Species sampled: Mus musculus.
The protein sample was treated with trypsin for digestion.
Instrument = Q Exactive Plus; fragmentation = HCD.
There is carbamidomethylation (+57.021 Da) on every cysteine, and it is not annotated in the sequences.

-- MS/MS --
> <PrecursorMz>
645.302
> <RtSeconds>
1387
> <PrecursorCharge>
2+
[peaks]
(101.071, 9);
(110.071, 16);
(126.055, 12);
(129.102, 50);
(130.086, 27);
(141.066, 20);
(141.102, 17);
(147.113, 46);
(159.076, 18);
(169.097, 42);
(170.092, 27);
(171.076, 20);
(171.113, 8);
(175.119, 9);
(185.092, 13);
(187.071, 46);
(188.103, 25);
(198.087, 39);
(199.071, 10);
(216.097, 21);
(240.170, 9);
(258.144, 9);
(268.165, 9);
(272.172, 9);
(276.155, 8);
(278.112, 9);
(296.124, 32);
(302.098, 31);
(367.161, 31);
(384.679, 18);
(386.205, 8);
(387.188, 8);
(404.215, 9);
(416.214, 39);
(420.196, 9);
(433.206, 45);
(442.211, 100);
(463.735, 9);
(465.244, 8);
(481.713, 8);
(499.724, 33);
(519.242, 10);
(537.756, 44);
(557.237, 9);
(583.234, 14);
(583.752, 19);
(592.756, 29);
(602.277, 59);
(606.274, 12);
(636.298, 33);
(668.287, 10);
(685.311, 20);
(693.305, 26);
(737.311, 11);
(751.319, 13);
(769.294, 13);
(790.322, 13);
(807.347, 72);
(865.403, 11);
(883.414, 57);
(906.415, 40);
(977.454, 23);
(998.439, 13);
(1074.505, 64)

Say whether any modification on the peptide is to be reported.
Nope.

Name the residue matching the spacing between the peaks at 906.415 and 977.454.
Taking the difference yields 71.039, in agreement with alanine (A), residue mass 71.037.

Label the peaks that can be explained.
101.071,a1
129.102,y1-H2O
130.086,y1-NH3
141.102,internal PA-CO
147.113,y1
169.097,internal PA
171.113,internal AV
185.092,internal SP
188.103,a2
198.087,b2-H2O
199.071,b2-NH3
216.097,b2
258.144,y2-H2O
268.165,internal PAV
276.155,y2
296.124,b3-NH3
367.161,b4-NH3
386.205,y3-H2O
387.188,y3-NH3
404.215,y3
465.244,b5-H2O
519.242,y4
537.756,y10++
606.274,y5
636.298,prec-H2O++
693.305,y6
790.322,y7-NH3
807.347,y7
906.415,y8
977.454,y9
1074.505,y10

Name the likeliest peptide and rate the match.
QSPAVNSSDQEK
P(correct): 99%

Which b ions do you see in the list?
b2.